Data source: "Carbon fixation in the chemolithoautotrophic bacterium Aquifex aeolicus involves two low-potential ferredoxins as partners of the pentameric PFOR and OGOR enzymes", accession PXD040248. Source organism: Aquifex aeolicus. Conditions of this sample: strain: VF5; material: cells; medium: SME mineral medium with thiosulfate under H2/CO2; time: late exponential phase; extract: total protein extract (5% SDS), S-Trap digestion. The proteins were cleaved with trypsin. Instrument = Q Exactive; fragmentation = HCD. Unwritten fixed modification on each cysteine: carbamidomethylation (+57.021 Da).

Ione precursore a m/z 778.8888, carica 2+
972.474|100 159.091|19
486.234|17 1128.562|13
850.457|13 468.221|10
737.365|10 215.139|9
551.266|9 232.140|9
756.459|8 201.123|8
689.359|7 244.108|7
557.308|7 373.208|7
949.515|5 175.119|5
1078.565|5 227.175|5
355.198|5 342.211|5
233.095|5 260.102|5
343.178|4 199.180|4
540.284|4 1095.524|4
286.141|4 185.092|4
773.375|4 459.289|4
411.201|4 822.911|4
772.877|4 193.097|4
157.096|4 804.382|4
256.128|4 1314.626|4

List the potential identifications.
ELWGVPADTLQDGR 99%

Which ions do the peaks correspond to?
175.119 y1 +R; 232.140 y2 +G; 689.359 y6; 804.382 y7 +D; 972.474 y9 +PA; 1128.562 y11 +GV; 486.234 b4; 411.201 b3-H2O; 468.221 b4-H2O; 215.139 a2; 157.096 int GV; 244.108 int WG; 343.178 int WGV; 159.091 Imm-W

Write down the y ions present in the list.
y1, y2, y6, y7, y9 and y11.

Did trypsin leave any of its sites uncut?
Missed sites: 0.

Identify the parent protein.
Epoxyqueuosine reductase QueH (queH, O66919), residues 345 to 358.